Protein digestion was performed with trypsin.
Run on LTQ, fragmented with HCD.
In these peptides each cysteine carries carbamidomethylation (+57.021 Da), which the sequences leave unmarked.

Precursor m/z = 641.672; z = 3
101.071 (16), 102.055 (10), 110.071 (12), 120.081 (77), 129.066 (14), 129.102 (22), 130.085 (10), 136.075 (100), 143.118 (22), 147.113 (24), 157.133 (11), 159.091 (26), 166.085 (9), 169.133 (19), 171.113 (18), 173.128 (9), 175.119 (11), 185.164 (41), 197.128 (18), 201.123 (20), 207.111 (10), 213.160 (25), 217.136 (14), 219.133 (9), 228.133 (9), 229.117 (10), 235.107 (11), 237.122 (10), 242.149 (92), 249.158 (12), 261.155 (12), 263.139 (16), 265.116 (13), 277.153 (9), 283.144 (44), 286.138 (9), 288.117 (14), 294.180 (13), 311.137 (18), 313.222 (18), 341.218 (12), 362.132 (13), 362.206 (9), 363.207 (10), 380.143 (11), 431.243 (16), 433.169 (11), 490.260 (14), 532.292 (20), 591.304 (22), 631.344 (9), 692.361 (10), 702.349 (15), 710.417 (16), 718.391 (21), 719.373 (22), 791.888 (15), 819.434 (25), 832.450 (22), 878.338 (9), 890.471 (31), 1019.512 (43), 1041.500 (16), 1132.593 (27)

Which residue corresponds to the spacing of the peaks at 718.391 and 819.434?
The two peaks differ by 101.043; this matches threonine (T), residue mass 101.048.

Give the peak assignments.
101.071 a2, 102.055 imm E, 110.071 imm H, 120.081 imm F, 129.066 b2, 129.102 y1-H2O, 130.085 y1-NH3, 136.075 imm Y, 143.118 GL-CO internal, 147.113 y1, 171.113 GL internal, 173.128 VT-CO internal, 185.164 LV-CO internal, 201.123 VT internal, 213.160 LV internal, 237.122 TY-CO internal, 242.149 b3, 265.116 TY internal, 277.153 y2-NH3, 286.138 VAD internal, 288.117 ADT internal, 294.180 y2, 313.222 a4, 341.218 b4, 362.132 DTY-H2O internal, 380.143 DTY internal, 431.243 y3, 532.292 y4, 718.391 y6, 791.888 y14 2+, 819.434 y7, 890.471 y8, 1019.512 y9, 1132.593 y10

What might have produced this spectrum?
{"AGLVADTYLEATSVTHFK": 0.90}

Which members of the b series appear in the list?
b2, b3 and b4.